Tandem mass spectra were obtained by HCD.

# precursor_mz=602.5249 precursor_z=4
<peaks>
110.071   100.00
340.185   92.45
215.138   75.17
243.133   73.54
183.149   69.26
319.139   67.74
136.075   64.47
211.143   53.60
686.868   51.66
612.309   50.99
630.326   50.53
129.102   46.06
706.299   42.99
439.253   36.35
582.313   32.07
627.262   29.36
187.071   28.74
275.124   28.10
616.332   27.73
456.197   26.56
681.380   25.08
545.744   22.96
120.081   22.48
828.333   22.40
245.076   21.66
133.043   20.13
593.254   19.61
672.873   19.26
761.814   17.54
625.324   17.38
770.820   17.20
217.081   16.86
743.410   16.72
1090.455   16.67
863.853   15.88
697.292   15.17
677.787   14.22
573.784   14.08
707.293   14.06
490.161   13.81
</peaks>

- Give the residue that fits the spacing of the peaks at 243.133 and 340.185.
  The step is 97.052; proline (P) has residue mass 97.053 and matches it.

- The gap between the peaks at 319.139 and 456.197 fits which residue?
  It works out to 137.058, which fits histidine (H) (residue mass 137.059).

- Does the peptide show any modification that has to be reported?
  Yes, specifically carbamidomethylation on C14.

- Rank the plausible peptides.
  IEPLEVADEGTYSC(+57.02)HLHHHY
Conf.: 99%

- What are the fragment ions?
  y2 (319.139), y3 (456.197), y4 (593.254), y8 (1090.455), y9^2 (627.262), y10^2 (677.787), y11^2 (706.299), y12^2 (770.820), y13^2 (828.333), y14^2 (863.853), b2 (243.133), b3 (340.185), b5 (582.313), b6 (681.380), y11-18^2 (697.292), y12-18^2 (761.814), a2 (215.138), internal PL-28 (183.149), internal AD (187.071), internal PL (211.143), internal DE-28 (217.081), internal DE (245.076), internal HH (275.124), internal PLEV (439.253), H immonium (110.071), C(cam) immonium (133.043), Y immonium (136.075)

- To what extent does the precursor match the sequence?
  Taking 602.5248 as the calculated m/z, the error equals +0.2 ppm.